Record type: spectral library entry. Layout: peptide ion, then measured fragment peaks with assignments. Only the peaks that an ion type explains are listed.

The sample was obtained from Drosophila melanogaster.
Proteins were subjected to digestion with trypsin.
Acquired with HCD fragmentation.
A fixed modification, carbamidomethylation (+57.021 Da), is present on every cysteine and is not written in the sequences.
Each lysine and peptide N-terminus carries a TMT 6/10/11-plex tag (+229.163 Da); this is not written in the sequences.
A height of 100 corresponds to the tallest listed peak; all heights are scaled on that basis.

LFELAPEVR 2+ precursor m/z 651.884
120.081 44 F immonium
158.093 20 y1-NH3
175.119 83 y1
199.108 18 internal-PE-CO
227.103 35 internal-PE
230.170 100 cleaved tag
257.161 14 y2-NH3
274.187 56 y2
277.118 26 internal-FE
298.140 15 internal-APE
315.260 15 a1
326.171 17 internal-PEV
343.254 31 b1
390.203 14 internal-FEL
462.328 9 a2
483.256 17 y4-NH3
490.323 22 b2
500.283 9 y4
591.372 12 a3
619.365 64 b3
684.405 9 y6
732.450 21 b4
Posterior probability: 0.99